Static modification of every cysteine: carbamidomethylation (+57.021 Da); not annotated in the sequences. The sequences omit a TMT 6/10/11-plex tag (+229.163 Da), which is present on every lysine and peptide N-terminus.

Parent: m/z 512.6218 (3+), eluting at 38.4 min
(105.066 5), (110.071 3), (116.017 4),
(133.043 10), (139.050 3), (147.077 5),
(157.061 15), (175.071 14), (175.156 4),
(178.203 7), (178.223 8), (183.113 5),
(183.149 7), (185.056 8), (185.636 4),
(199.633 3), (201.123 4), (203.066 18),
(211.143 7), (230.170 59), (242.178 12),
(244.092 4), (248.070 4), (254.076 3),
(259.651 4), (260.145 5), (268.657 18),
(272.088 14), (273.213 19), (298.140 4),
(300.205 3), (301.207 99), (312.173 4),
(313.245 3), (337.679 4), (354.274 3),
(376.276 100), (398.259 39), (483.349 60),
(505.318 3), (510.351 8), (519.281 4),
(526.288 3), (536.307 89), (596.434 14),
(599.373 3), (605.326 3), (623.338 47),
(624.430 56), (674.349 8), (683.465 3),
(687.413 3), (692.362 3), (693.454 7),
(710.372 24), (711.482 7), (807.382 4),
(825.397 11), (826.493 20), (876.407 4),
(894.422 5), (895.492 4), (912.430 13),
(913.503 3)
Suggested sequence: APILSDSSCK - 0.99
Modified residues: only the fixed ones
Formula: C60[13C]8H116N14[15N]2O21S
Calculated mass: 1534.8431 Da
Mass error: +0.3 ppm
Cleavages seen: 8 of 9
Organism: Bos taurus
Peak labels: {"y1": 376.276, "b1": 301.207, "y2": 536.307, "a3": 483.349, "intact tag": 230.170, "b4": 624.430, "y3": 623.338, "b2": 398.259, "y4": 710.372, "b6": 826.493, "a1": 273.213, "y2(2+)": 268.657, "int(SD)": 203.066, "int(SS-18)": 157.061, "a4": 596.434, "int(SS)": 175.071, "y6": 912.430, "y5": 825.397, "immonium C(cam)": 133.043, "int(SD-18)": 185.056, "b5-18": 693.454, "int(PI-28)": 183.149, "int(PI)": 211.143, "int(SS-28)": 147.077, "y2-17(2+)": 260.145, "int(LS-18)": 183.113, "y6-18": 894.422, "y3(2+)": 312.173, "int(LS)": 201.123, "y2-17": 519.281, "y5-18": 807.382, "int(SC)": 248.070, "y3-18": 605.326, "y4-18": 692.362, "int(PILSD)": 526.288}

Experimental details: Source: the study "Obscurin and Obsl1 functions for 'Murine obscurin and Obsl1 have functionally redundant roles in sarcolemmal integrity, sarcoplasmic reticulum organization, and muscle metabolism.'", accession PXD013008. Origin (species): Mus musculus. Experimental condition: run type: fraction series; material: tibialis anterior muscle. The digest was prepared with trypsin. Spectra were acquired by HCD fragmentation; the instrument was LTQ Orbitrap Elite.